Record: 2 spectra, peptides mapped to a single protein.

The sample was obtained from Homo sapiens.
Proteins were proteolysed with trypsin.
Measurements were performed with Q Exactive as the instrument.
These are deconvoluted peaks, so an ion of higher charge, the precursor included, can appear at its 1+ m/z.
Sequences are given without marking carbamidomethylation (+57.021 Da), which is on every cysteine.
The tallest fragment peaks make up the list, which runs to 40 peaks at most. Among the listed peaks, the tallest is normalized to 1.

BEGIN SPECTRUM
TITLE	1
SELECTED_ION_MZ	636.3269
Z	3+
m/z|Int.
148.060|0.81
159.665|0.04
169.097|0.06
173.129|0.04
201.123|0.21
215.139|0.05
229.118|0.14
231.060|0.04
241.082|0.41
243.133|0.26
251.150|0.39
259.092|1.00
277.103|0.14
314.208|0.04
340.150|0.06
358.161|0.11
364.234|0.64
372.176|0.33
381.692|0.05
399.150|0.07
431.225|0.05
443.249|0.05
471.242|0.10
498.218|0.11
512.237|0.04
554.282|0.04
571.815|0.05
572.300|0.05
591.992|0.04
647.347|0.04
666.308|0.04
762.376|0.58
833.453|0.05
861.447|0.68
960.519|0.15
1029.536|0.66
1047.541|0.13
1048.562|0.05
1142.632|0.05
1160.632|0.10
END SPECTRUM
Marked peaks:
148.060 y1
277.103 y2
251.150 b2
364.234 b3
647.347 b6
762.376 b7
381.692 b7++
861.447 b8
431.225 b8++
960.519 b9
1047.541 b10
1160.632 b11
259.092 y2-H2O
358.161 y3-H2O
1029.536 b10-H2O
1142.632 b11-H2O
571.815 b11-H2O++
833.453 a8
169.097 int(PA)
173.129 int(SI-CO)
201.123 int(SI)
215.139 int(IE-CO)
229.118 int(EV)
231.060 int(DD)
243.133 int(IE)
314.208 int(SII)
372.176 int(IEE)
399.150 int(PADD)
443.249 int(SIIE)
471.242 int(IEEV)
498.218 int(PADDV)
Peptide call: LHLPADDVVSIIEEVEE (very high, 99%)

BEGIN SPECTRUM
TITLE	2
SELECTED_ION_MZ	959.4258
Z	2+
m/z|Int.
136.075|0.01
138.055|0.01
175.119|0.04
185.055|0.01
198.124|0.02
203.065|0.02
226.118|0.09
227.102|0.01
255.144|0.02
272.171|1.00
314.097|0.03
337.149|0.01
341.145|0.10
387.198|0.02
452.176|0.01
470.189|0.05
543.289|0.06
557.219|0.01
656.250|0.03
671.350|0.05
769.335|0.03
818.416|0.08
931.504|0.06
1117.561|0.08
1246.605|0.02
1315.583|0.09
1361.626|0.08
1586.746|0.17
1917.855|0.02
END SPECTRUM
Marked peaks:
175.119 y1
272.171 y2
387.198 y3
543.289 y5
671.350 y6
818.416 y7
931.504 y8
1117.561 y10
1246.605 y11
1361.626 y12
1586.746 y14
203.065 b2
557.219 b5
255.144 y2-NH3
185.055 b2-H2O
314.097 b3-H2O
1917.855 precursor
198.124 int(PQ-CO)
226.118 int(PQ)
227.102 int(EP)
341.145 int(PQD)
470.189 int(EPQD)
656.250 int(PQDEGE)
Peptide call: N[+0.9840]SEPQDEGELFQGVDPR (very high, 98%)

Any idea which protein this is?
Neurosecretory protein VGF (VGF, O15240).

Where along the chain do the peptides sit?
NSEPQDEGELFQGVDPR (64-80), LHLPADDVVSIIEEVEE (462-478).

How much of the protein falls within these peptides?
Covered residues: 34/615 (6%).